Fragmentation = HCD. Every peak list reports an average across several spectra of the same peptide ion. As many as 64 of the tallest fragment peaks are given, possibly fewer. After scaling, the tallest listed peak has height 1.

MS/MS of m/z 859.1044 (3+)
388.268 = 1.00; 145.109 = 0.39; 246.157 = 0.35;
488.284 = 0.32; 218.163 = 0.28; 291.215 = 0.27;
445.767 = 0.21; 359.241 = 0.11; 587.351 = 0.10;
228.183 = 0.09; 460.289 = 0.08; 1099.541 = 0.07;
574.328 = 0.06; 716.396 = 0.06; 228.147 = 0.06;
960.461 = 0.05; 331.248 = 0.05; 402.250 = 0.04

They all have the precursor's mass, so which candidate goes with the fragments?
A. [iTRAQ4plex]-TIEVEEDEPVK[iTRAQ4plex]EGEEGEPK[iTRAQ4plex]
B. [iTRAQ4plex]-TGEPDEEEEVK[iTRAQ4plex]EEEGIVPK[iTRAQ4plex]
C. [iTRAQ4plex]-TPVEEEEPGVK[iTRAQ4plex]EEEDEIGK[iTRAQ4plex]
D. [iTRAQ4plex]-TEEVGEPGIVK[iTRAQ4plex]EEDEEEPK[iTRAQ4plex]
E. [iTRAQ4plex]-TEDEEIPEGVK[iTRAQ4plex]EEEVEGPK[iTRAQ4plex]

Final answer: A, [iTRAQ4plex]-TIEVEEDEPVK[iTRAQ4plex]EGEEGEPK[iTRAQ4plex]. Number of matched b and y ions: 9 for A, 3 for B, 2 for C, 3 for D and 5 for E.

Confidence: confident
Annotated peaks:
388.268 → y2
145.109 → tag ion
246.157 → b1
488.284 → b3
218.163 → a1
291.215 → y1
359.241 → b2
587.351 → b4
460.289 → a3
574.328 → y4
716.396 → b5
960.461 → b7
331.248 → a2
402.250 → internal-K[iTRAQ4plex]E